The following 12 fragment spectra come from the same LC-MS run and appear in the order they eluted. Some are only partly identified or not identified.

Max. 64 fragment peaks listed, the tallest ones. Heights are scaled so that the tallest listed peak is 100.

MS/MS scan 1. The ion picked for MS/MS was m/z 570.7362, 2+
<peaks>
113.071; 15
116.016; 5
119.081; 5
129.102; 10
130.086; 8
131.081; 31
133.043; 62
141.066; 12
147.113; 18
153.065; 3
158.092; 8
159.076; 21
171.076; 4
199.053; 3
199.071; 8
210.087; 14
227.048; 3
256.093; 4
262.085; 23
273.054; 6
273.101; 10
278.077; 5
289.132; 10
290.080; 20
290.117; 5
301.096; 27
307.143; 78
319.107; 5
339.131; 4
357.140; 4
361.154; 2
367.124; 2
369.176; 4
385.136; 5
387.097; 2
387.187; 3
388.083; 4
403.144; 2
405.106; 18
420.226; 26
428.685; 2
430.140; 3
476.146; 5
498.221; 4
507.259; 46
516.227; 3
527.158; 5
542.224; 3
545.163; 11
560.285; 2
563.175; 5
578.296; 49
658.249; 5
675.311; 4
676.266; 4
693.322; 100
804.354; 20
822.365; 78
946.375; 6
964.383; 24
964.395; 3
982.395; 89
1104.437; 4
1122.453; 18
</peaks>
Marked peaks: y1-H2O = 129.10 | y1-NH3 = 130.09 | a2 = 131.08 | immonium C(cam) = 133.04 | b2-H2O = 141.07 | y1 = 147.11 | b2 = 159.08 | int(TC(+57.02)) = 262.09 | y2-H2O = 289.13 | int(C(+57.02)E) = 290.08 | y2-NH3 = 290.12 | b3-H2O = 301.10 | y2 = 307.14 | b3 = 319.11 | int(SLC(+57.02)) = 361.15 | int(C(+57.02)ED-H2O) = 387.10 | int(DASL) = 387.19 | int(EDAS) = 403.14 | int(C(+57.02)ED) = 405.11 | y3 = 420.23 | b4-H2O = 430.14 | int(C(+57.02)EDA) = 476.15 | y4 = 507.26 | y9^2+ = 542.22 | b5-H2O = 545.16 | y5-H2O = 560.29 | b5 = 563.18 | y5 = 578.30 | y6-H2O = 675.31 | y6 = 693.32 | y7-H2O = 804.35 | y7 = 822.37 | y8-H2O = 964.38 | y8 = 982.40
Hits:
* GTC(+57.02)EDASLC(+57.02)K | 50%
* GTC(+57.02)EDASIC(+57.02)K | 50%
Leucine and isoleucine cannot be told apart here.

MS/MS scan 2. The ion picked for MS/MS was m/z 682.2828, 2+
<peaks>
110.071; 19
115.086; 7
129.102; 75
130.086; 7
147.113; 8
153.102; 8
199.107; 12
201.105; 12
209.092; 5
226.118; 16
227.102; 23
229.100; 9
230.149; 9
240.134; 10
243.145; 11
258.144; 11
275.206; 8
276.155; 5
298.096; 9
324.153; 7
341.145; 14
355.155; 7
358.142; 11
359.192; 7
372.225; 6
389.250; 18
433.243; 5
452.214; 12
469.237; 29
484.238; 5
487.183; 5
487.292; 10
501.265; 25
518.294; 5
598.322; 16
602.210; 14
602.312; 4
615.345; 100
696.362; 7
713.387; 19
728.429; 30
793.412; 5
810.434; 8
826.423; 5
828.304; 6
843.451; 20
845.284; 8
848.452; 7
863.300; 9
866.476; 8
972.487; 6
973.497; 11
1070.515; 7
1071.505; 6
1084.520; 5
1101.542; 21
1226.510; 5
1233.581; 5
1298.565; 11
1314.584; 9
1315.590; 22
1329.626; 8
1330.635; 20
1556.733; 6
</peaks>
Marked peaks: immonium H = 110.07 | y1-H2O = 129.10 | y1-NH3 = 130.09 | y1 = 147.11 | y2-H2O = 258.14 | y2 = 276.16 | b2 = 298.10 | y4-NH3 = 484.24 | y4 = 501.27 | y5 = 602.31 | b7-H2O = 845.28 | b7 = 863.30
Hits:
* HC(+57.02)DDSFTPQEK | 90%
Modified residues: carbamidomethylation on C2
Error: +0.0 ppm

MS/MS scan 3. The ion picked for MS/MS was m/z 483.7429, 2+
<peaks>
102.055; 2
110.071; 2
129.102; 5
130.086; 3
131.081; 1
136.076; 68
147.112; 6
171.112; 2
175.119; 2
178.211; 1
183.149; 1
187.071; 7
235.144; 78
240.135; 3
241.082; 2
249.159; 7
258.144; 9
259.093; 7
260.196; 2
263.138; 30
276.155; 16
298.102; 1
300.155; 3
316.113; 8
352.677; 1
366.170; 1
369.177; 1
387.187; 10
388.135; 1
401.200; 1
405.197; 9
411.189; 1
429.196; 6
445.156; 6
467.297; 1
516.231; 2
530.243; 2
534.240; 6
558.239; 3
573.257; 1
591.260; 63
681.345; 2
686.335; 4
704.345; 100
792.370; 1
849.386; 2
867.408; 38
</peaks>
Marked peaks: immonium E = 102.06 | y1-H2O = 129.10 | y1-NH3 = 130.09 | immonium Y = 136.08 | y1 = 147.11 | int(IG) = 171.11 | int(GE) = 187.07 | a2 = 235.14 | int(EE-H2O) = 241.08 | y2-H2O = 258.14 | int(EE) = 259.09 | b2 = 263.14 | y2 = 276.16 | int(GEE-H2O) = 298.10 | int(IGE) = 300.16 | int(GEE) = 316.11 | y6^2+ = 352.68 | y3-H2O = 387.19 | int(EEE) = 388.14 | y3 = 405.20 | int(IGEE) = 429.20 | int(GEEE) = 445.16 | y4-H2O = 516.23 | y4 = 534.24 | y5 = 591.26 | y6-H2O = 686.34 | y6 = 704.35 | y7 = 867.41
Hits:
* VYIGEEEK | 99%
Modified residues: none
Error: +0.7 ppm

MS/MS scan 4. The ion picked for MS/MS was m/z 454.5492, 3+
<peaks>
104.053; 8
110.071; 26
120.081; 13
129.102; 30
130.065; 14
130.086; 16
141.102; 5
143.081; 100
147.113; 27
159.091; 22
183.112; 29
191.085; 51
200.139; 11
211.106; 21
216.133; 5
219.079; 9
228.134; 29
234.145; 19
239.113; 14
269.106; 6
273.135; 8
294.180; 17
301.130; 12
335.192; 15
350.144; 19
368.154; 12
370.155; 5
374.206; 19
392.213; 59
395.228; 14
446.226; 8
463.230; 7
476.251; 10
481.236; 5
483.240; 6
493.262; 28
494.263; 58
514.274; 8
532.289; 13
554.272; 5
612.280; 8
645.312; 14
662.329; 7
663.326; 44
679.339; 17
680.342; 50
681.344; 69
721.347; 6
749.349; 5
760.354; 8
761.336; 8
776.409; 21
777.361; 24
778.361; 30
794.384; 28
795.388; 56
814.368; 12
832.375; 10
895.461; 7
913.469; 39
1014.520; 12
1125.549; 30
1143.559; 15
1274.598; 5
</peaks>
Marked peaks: immonium M = 104.05 | immonium H = 110.07 | immonium F = 120.08 | y1-H2O = 129.10 | y1-NH3 = 130.09 | y1 = 147.11 | a2 = 191.09 | b2 = 219.08 | y2 = 294.18 | int(ETH-H2O) = 350.14 | int(ETH) = 368.15 | int(MHT) = 370.16 | y3 = 395.23 | int(ETHI) = 481.24 | int(THIM) = 483.24 | y4-H2O = 514.27 | y4 = 532.29 | y5-H2O = 645.31 | y5 = 663.33 | y6 = 776.41 | y7-H2O = 895.46 | y7 = 913.47 | y8 = 1014.52 | y9-H2O = 1125.55 | y9 = 1143.56 | y10 = 1274.60
Hits:
* SMETHIMHTFK | 99%
Modified residues: none
Error: -0.7 ppm

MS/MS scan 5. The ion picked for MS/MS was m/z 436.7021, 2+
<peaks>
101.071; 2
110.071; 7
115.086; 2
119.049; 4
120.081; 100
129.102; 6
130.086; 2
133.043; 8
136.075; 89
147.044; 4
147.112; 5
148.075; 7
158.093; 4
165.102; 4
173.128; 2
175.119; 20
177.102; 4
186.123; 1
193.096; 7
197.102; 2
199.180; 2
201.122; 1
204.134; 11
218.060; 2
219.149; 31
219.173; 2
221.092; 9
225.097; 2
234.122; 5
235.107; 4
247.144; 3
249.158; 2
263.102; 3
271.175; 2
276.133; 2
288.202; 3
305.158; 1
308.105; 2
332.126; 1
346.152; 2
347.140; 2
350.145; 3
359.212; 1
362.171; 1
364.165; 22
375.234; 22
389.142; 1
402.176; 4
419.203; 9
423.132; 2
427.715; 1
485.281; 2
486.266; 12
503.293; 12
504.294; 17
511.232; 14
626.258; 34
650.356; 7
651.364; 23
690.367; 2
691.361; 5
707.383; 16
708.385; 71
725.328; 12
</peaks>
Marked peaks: immonium F = 120.08 | y1-H2O = 129.10 | y1-NH3 = 130.09 | immonium C(cam) = 133.04 | y1 = 147.11 | y2-H2O = 186.12 | y2 = 204.13 | a2 = 219.15 | b2 = 247.14 | y3-H2O = 346.15 | y3-NH3 = 347.14 | b3 = 362.17 | y3 = 364.17 | int(DFC(+57.02)) = 423.13 | y4 = 511.23 | y5 = 626.26 | y6 = 725.33
Hits:
* FVDFC(+57.02)GK | 99%
Modified residues: carbamidomethylation on C5
Error: -0.2 ppm

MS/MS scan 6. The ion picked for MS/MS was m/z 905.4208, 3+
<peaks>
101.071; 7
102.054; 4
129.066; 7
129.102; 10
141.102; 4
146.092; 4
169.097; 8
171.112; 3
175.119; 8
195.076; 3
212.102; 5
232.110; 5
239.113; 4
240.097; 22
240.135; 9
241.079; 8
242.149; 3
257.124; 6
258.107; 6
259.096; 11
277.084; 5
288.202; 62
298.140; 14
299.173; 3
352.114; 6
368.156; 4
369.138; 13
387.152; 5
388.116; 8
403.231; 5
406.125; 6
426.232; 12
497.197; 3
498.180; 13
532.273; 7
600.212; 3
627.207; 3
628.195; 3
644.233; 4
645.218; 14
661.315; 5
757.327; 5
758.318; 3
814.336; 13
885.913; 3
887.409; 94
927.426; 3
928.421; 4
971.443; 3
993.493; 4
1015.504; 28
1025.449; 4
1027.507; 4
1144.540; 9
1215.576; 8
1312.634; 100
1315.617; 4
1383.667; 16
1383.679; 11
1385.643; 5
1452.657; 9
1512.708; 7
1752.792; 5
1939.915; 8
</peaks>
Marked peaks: a1 = 101.07 | immonium E = 102.05 | int(AP-CO) = 141.10 | int(AP) = 169.10 | int(LG) = 171.11 | y1 = 175.12 | b2-H2O = 239.11 | b2-NH3 = 240.10 | int(APA) = 240.14 | int(LQ) = 242.15 | b2 = 257.12 | int(QE) = 258.11 | int(EM(+15.99)) = 277.08 | y2 = 288.20 | int(EAP) = 298.14 | int(GLQ) = 299.17 | b3-H2O = 368.16 | b3-NH3 = 369.14 | int(QEE) = 387.15 | int(EEM(+15.99)-H2O) = 388.12 | y3 = 403.23 | int(EEM(+15.99)) = 406.13 | int(PAEK) = 426.23 | b4-H2O = 497.20 | b4-NH3 = 498.18 | y4 = 532.27 | int(PEEED) = 600.21 | b5-H2O = 644.23 | b5-NH3 = 645.22 | y5 = 661.32 | b6-H2O = 757.33 | b7-H2O = 814.34 | y7 = 887.41 | b8-H2O = 927.43 | y8 = 1015.50 | y9 = 1144.54 | y10 = 1215.58 | y11 = 1312.63 | y12 = 1383.68 | y13 = 1512.71 | y15-NH3 = 1752.79 | y17 = 1939.92
Hits:
* QQEEM(+15.99)LGLQEEAPAEKPEEEDLR | 99%
Modified residues: oxidation on M5
Error: +0.6 ppm

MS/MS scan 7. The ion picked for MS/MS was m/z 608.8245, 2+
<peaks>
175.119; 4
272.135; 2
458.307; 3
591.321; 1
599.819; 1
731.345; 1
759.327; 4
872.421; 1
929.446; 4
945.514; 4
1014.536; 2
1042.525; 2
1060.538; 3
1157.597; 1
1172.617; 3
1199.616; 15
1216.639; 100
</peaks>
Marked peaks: y1 = 175.12 | b2 = 272.14 | y4 = 458.31 | precursor-H2O^2+ = 599.82 | b7 = 872.42 | b8 = 929.45 | y8 = 945.51 | a9 = 1014.54 | b9 = 1042.53 | y9 = 1060.54 | precursor = 1216.64
Hits:
* RDWTAELGIR | 99%
Modified residues: none
Error: -1.3 ppm

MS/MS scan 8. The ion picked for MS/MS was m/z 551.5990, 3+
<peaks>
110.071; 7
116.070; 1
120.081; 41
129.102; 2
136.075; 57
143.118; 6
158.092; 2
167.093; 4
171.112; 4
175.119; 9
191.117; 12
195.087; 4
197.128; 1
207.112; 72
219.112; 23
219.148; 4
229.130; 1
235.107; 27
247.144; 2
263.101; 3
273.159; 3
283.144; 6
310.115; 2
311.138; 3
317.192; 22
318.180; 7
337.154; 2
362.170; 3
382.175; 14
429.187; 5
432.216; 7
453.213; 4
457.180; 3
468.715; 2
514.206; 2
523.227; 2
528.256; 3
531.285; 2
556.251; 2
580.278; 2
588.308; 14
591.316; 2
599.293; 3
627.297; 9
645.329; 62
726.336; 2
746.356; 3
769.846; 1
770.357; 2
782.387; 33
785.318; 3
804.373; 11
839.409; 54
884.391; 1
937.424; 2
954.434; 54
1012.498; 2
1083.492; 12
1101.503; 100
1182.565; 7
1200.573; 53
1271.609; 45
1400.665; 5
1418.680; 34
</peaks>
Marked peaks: immonium H = 110.07 | immonium F = 120.08 | immonium Y = 136.08 | int(AV-CO) = 143.12 | y1-NH3 = 158.09 | int(GH-CO) = 167.09 | int(AV) = 171.11 | y1 = 175.12 | int(FA-CO) = 191.12 | int(GH) = 195.09 | a2 = 207.11 | int(FA) = 219.11 | int(VF-CO) = 219.15 | y2-NH3 = 229.13 | b2 = 235.11 | int(VF) = 247.14 | int(FD) = 263.10 | int(YF-CO) = 283.14 | int(DGH) = 310.12 | int(YF) = 311.14 | y3 = 317.19 | int(FAV) = 318.18 | int(VFD) = 362.17 | b3 = 382.18 | y4 = 432.22 | b4 = 453.21 | int(FDGH) = 457.18 | y10-H2O^2+ = 468.72 | y5 = 531.29 | y6 = 588.31 | y13-H2O^2+ = 627.30 | y7 = 645.33 | y8 = 782.39 | y9 = 839.41 | y10 = 954.43 | y11-H2O = 1083.49 | y11 = 1101.50 | y12-H2O = 1182.57 | y12 = 1200.57 | y13 = 1271.61 | y14-H2O = 1400.67 | y14 = 1418.68
Hits:
* AYFAVFDGHGGVDAAR | 99%
Modified residues: none
Error: +0.5 ppm

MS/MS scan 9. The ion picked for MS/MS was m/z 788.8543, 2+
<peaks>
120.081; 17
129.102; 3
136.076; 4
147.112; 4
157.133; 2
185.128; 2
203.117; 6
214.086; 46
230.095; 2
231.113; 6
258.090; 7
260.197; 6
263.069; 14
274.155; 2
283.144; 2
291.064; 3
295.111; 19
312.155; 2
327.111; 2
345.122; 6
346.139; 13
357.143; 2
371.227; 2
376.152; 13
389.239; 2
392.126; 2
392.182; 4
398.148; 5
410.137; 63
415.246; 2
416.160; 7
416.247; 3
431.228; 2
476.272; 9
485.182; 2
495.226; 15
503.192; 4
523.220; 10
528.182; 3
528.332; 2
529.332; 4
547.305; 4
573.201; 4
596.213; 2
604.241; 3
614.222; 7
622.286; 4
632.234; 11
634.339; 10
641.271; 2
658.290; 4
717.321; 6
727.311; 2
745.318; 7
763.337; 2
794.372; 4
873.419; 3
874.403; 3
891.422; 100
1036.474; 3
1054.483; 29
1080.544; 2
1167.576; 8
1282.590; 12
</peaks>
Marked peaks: immonium F = 120.08 | y1-H2O = 129.10 | immonium Y = 136.08 | y1 = 147.11 | int(PC(+57.02)-CO) = 230.10 | b2-CH4SO = 231.11 | int(PC(+57.02)) = 258.09 | y2 = 260.20 | int(M(+15.99)D) = 263.07 | b2 = 295.11 | int(PC(+57.02)S-H2O) = 327.11 | int(PC(+57.02)S) = 345.12 | b3-CH4SO = 346.14 | y3-H2O = 371.23 | int(M(+15.99)DL) = 376.15 | y3 = 389.24 | b3-H2O = 392.13 | int(DLY) = 392.18 | b3 = 410.14 | int(PC(+57.02)SA) = 416.16 | y4 = 476.27 | a4 = 495.23 | int(PC(+57.02)SAS) = 503.19 | b4 = 523.22 | y5 = 547.31 | b5-CH4SO = 622.29 | int(PC(+57.02)SASE) = 632.23 | y6 = 634.34 | y7 = 794.37 | y8-H2O = 873.42 | y8-NH3 = 874.40 | y8 = 891.42 | y9-H2O = 1036.47 | y9 = 1054.48 | y10 = 1167.58 | y11 = 1282.59
Hits:
* FM(+15.99)DLYPC(+57.02)SASELK | 99%
Modified residues: oxidation on M2 and carbamidomethylation on C7
Error: -0.6 ppm

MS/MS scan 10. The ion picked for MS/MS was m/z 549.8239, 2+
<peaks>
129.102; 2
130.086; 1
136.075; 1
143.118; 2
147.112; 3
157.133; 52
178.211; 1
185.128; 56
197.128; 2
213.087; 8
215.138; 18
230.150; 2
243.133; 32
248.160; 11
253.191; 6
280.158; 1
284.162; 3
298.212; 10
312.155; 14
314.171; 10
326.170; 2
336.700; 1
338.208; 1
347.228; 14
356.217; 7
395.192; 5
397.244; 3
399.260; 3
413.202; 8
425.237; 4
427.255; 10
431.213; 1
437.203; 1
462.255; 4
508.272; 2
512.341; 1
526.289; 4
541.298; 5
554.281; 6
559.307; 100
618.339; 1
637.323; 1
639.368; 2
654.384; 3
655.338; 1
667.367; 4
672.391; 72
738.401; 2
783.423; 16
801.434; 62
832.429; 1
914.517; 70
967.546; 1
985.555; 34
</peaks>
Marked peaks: y1-H2O = 129.10 | y1-NH3 = 130.09 | y1 = 147.11 | a2 = 157.13 | b2 = 185.13 | int(PD) = 213.09 | int(LE-CO) = 215.14 | y2-H2O = 230.15 | int(LE) = 243.13 | y2 = 248.16 | y5^2+ = 280.16 | b3 = 298.21 | int(PDV) = 312.16 | int(ALE) = 314.17 | int(LPD) = 326.17 | y6^2+ = 336.70 | int(LEL-H2O) = 338.21 | y3 = 347.23 | int(LEL) = 356.22 | a4 = 399.26 | int(PDVT) = 413.20 | int(LPDV) = 425.24 | b4 = 427.26 | y4 = 462.26 | y5-H2O = 541.30 | y5 = 559.31 | y6-H2O = 654.38 | y6 = 672.39 | y7-H2O = 783.42 | y7 = 801.43 | y8 = 914.52 | y9-H2O = 967.55 | y9 = 985.56
Hits:
* LALELPDVTK | 99%
Modified residues: none
Error: +0.0 ppm

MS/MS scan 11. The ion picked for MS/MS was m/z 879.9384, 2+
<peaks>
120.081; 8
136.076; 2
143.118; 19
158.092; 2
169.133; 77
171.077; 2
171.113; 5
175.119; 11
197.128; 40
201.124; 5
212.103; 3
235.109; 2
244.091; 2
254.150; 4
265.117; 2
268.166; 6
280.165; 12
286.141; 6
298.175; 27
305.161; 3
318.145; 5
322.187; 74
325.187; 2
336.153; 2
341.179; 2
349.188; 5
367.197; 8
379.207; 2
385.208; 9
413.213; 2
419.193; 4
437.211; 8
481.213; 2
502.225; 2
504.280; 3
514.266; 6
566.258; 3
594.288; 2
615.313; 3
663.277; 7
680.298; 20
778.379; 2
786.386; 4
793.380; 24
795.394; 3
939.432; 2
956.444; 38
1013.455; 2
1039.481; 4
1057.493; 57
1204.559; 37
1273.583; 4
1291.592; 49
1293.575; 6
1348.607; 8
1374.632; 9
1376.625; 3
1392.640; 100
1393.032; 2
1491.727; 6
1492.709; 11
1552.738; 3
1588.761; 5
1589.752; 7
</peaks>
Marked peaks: immonium F = 120.08 | immonium Y = 136.08 | a2 = 143.12 | y1-NH3 = 158.09 | int(VP-CO) = 169.13 | b2 = 171.11 | y1 = 175.12 | int(VP) = 197.13 | int(VT) = 201.12 | int(SF) = 235.11 | int(NE) = 244.09 | int(TY) = 265.12 | b3 = 268.17 | int(PVT-H2O) = 280.17 | int(PVT) = 298.18 | y2-NH3 = 305.16 | int(TSF-H2O) = 318.15 | y2 = 322.19 | int(TSF) = 336.15 | int(PVTS) = 385.21 | y3 = 437.21 | y4 = 566.26 | y5-NH3 = 663.28 | y5 = 680.30 | y6 = 793.38 | y7 = 956.44 | y8-H2O = 1039.48 | y8 = 1057.49 | y9 = 1204.56 | y10-H2O = 1273.58 | y10 = 1291.59 | y11-H2O = 1374.63 | y11 = 1392.64 | y13 = 1588.76 | y13 isotope = 1589.75
Hits:
* AVPVTSFTYINEDFR | 99%
Modified residues: none
Error: -0.1 ppm

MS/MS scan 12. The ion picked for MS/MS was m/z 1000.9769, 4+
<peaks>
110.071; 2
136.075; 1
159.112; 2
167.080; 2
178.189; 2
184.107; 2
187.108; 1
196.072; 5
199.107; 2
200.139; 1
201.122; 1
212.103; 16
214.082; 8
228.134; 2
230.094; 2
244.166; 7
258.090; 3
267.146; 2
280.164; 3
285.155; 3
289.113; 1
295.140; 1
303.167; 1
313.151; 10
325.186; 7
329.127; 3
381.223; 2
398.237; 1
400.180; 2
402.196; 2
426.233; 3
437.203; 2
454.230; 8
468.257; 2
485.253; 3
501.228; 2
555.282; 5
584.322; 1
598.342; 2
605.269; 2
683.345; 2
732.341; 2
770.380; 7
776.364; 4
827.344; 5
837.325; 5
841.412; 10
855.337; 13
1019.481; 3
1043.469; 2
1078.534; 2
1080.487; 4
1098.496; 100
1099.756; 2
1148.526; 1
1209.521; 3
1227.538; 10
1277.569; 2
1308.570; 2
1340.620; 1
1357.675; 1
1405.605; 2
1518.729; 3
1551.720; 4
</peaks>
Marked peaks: immonium H = 110.07 | immonium Y = 136.08 | int(SV-CO) = 159.11 | int(PN-CO) = 184.11 | int(SV) = 187.11 | int(TP) = 199.11 | int(NL-CO) = 200.14 | int(VT) = 201.12 | int(PN) = 212.10 | b3-H2O = 214.08 | int(NL) = 228.13 | int(PC(+57.02)-CO) = 230.09 | y2 = 244.17 | int(PC(+57.02)) = 258.09 | int(SSN) = 289.11 | b4-H2O = 313.15 | int(PNI) = 325.19 | int(PC(+57.02)A) = 329.13 | y3 = 381.22 | b5-H2O = 400.18 | int(SSNL) = 402.20 | int(TPNI) = 426.23 | int(PNIE) = 454.23 | y4 = 468.26 | int(LHYA) = 485.25 | y9^2+ = 501.23 | y5 = 555.28 | y11-H2O^2+ = 605.27 | y6 = 683.35 | b8 = 732.34 | y7 = 770.38 | y14^2+ = 776.36 | y8 = 841.41 | y10-H2O = 1080.49 | y10 = 1098.50 | y11-H2O = 1209.52 | y11 = 1227.54 | y12 = 1340.62 | y14 = 1551.72
Hits:
* GSSVSSNLQEEYEELLHYAIVTPNIEPC(+57.02)ASQSSHPK | 90%
Modified residues: carbamidomethylation on C28
Error: -0.3 ppm

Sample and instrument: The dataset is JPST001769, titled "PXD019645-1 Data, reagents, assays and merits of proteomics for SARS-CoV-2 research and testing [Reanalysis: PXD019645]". Digestion was done with trypsin. Measurements were performed with Orbitrap Fusion Lumos as the instrument.